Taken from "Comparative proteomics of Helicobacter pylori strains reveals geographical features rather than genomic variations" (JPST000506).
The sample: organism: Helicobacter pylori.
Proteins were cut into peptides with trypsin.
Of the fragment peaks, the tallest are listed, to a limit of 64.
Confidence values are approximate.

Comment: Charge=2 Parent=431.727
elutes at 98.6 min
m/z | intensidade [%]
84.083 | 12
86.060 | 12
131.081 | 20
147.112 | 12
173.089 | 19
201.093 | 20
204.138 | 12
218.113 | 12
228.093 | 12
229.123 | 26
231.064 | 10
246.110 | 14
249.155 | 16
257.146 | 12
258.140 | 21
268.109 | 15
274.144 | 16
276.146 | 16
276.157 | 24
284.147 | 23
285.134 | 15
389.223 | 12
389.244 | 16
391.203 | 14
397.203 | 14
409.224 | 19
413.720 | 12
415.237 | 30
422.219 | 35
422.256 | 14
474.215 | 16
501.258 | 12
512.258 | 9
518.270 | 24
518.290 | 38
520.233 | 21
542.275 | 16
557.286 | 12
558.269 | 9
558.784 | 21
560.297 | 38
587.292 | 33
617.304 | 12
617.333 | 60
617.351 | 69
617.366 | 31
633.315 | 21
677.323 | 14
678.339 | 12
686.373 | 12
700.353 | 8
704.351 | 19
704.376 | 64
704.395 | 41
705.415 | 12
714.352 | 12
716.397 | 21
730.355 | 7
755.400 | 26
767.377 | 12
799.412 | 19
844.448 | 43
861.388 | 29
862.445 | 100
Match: (+57.02)-TSVEIEK, 80%
Neutral mass: 861.439 Da
Fragment ions:
| m/z | ion |
|---|---|
| 131.081 | a_1+ |
| 147.112 | y_1+ |
| 218.113 | a_2+ |
| 228.093 | b_2-H2O+ |
| 246.110 | b_2+ |
| 276.157 | y_2+ |
| 389.244 | y_3+ |
| 474.215 | b_4+ |
| 501.258 | y_4-NH3+ |
| 518.290 | y_4+ |
| 587.292 | b_5+ |
| 617.351 | y_5+ |
| 686.373 | y_6-H2O+ |
| 704.376 | y_6+ |